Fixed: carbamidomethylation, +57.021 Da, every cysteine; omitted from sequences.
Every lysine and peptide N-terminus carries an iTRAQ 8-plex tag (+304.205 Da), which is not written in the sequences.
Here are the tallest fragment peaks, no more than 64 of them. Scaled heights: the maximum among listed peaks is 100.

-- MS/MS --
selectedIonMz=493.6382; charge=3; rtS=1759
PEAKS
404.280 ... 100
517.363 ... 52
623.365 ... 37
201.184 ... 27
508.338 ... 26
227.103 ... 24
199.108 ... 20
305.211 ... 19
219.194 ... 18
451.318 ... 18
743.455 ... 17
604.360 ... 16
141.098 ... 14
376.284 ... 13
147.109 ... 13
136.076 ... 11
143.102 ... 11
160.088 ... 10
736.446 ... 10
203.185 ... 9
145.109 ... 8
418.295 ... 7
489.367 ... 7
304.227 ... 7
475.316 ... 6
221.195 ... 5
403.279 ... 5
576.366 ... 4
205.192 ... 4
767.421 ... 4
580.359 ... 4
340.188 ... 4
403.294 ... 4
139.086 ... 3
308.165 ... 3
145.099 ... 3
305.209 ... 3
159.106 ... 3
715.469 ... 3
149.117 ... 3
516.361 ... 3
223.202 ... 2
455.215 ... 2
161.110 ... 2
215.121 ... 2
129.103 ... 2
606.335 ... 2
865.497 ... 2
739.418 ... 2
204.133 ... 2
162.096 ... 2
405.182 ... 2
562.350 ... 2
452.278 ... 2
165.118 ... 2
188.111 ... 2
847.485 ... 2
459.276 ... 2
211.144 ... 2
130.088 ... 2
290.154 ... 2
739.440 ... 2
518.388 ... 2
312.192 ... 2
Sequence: VLPPSTEK
Chance of being right: 95%
Elemental formula: C53[13C]14H115N15[15N]2O19; Explained intensity: 36%; Bonds covered: 5 of 7
Fragment annotation: 451.318 -> y(1); 580.359 -> y(2); 865.497 -> y(5); 404.280 -> b(1); 517.363 -> b(2); 562.350 -> y(2)-H2O; 847.485 -> y(5)-H2O; 376.284 -> a(1); 489.367 -> a(2); 305.211 -> whole tag

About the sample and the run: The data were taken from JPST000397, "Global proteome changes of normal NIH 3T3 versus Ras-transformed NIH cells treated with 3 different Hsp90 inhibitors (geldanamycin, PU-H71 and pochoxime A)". The biological material was derived from Mus musculus. Recorded for this sample: material: cultured fibroblast cells; time: 24 h treatment; medium: DMEM with 10% fetal bovine serum; mixed in run: normal NIH-3T3 and Ras-transformed NIH-3T3 cells treated with vehicle (DMSO), geldanamycin, PU-H71 or pochoxime A. Peptides were generated by digestion with trypsin. Spectra were acquired on TripleTOF 5600.